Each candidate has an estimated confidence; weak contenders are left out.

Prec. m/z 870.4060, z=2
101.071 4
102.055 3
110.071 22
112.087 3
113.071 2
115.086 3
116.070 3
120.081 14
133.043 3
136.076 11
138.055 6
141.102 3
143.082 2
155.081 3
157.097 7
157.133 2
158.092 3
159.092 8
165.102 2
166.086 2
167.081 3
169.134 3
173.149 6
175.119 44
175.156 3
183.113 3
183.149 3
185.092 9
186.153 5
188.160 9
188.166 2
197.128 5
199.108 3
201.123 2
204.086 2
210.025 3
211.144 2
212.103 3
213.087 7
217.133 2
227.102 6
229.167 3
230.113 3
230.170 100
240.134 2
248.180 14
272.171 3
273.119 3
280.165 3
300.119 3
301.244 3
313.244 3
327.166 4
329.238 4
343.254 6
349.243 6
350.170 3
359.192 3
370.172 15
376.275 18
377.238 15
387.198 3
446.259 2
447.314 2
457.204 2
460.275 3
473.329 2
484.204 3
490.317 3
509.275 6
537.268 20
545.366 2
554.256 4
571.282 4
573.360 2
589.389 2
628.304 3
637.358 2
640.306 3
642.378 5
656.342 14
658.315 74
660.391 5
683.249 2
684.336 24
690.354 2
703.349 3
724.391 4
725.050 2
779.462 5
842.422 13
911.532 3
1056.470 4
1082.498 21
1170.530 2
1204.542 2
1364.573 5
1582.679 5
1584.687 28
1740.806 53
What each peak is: 175.119 = y1 +R | 387.198 = y3 +PD | 571.282 = y5 +PS | 658.315 = y6 +S | 1056.470 = y9 +WPD | 377.238 = b1 +(tmt)-F | 537.268 = b2 +C(cam) | 684.336 = b3 +F | 1082.498 = b6 +WPD | 158.092 = y1-NH3 | 273.119 = y2-NH3 | 370.172 = y3-NH3 | 457.204 = y4-NH3 | 554.256 = y5-NH3 | 640.306 = y6-H2O | 349.243 = a1 | 509.275 = a2 | 656.342 = a3 | 300.119 = int(PDS) | 484.204 = int(PDSPS) | 112.087 = Imm-R-NH3 | 120.081 = Imm-F | 133.043 = Imm-C(cam) | 159.092 = Imm-W | 230.170 = whole tag
Top hit: (tmt)-FC(cam)FWPDSPSPDR
How sure: confident, 99%
Other contenders: none
Elemental formula: C77[13C]4H111N18[15N]O22S
Calculated monoisotopic mass: 1738.7976 Da
Error: -0.1 ppm
Intensity explained: 51%
Protein match: Zinc finger C3HC-type protein 1 (ZC3HC1, Q86WB0)
Position in protein: 155-166
Precursor neutral mass: 1738.797 Da

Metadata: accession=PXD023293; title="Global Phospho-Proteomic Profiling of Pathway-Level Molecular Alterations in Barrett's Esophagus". Sample: Homo sapiens. Recorded for this sample: material: esophageal biopsy; multiplexed: Barrett's esophagus, paired adjacent normal and non-Barrett's control biopsies. Proteins were digested with trypsin. Spectra were acquired on Q Exactive HF-X. Fragment peaks have been charge-reduced to 1+ wherever their charge could be determined.